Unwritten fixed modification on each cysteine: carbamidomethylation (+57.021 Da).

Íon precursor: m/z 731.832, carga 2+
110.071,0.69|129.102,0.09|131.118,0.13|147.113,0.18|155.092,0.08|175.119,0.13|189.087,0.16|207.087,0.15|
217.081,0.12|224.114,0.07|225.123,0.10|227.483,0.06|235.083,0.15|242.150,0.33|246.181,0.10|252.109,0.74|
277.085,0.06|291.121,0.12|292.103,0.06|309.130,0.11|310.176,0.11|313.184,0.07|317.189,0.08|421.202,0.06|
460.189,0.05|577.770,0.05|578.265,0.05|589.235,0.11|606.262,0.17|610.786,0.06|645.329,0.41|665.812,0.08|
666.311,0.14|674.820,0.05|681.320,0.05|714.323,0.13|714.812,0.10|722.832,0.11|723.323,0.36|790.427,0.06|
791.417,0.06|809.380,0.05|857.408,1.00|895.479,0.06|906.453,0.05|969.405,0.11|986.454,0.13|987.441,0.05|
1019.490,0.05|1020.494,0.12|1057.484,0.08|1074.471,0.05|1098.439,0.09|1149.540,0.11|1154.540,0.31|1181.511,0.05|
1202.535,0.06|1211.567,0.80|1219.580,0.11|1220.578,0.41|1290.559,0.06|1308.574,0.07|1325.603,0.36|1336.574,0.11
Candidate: HNGPAEPDGAAEAAR (99%)
Mods: none
Formula: C59H91N21O23
Theoretical neutral mass: 1461.6597 Da
Share of listed intensity explained: 61%
Backbone bonds with an ion: 9 of 14
Taxon: Bos taurus
Neutral mass: 1461.649 Da
Order taken from the database: P7-D8, G9-E12
Ions assigned:
110.071,0.69 = immonium H|129.102,0.09 = ?|131.118,0.13 = ?|147.113,0.18 = ?|155.092,0.08 = ?|175.119,0.13 = y1|189.087,0.16 = ?|207.087,0.15 = ?|
217.081,0.12 = ?|224.114,0.07 = a2|225.123,0.10 = ?|227.483,0.06 = ?|235.083,0.15 = b2-NH3|242.150,0.33 = ?|246.181,0.10 = ?|252.109,0.74 = b2|
277.085,0.06 = ?|291.121,0.12 = b3-H2O|292.103,0.06 = b3-NH3|309.130,0.11 = b3|310.176,0.11 = ?|313.184,0.07 = ?|317.189,0.08 = y3|421.202,0.06 = ?|
460.189,0.05 = b5-NH3|577.770,0.05 = y12^2+|578.265,0.05 = a6|589.235,0.11 = b6-NH3|606.262,0.17 = b6|610.786,0.06 = ?|645.329,0.41 = y7|665.812,0.08 = ?|
666.311,0.14 = ?|674.820,0.05 = ?|681.320,0.05 = ?|714.323,0.13 = ?|714.812,0.10 = ?|722.832,0.11 = parent-H2O^2+|723.323,0.36 = parent-NH3^2+|790.427,0.06 = ?|
791.417,0.06 = ?|809.380,0.05 = ?|857.408,1.00 = y9|895.479,0.06 = ?|906.453,0.05 = ?|969.405,0.11 = ?|986.454,0.13 = y10|987.441,0.05 = ?|
1019.490,0.05 = ?|1020.494,0.12 = ?|1057.484,0.08 = y11|1074.471,0.05 = ?|1098.439,0.09 = ?|1149.540,0.11 = ?|1154.540,0.31 = y12|1181.511,0.05 = ?|
1202.535,0.06 = ?|1211.567,0.80 = y13|1219.580,0.11 = ?|1220.578,0.41 = ?|1290.559,0.06 = ?|1308.574,0.07 = y14-NH3|1325.603,0.36 = y14|1336.574,0.11 = ?

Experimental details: Sample source (organism): Bos taurus. Sample conditions: strain: Holstein; material: rumen epithelium. Protease for the digest: trypsin. Tandem mass spectra were obtained on Q Exactive HF by means of HCD fragmentation.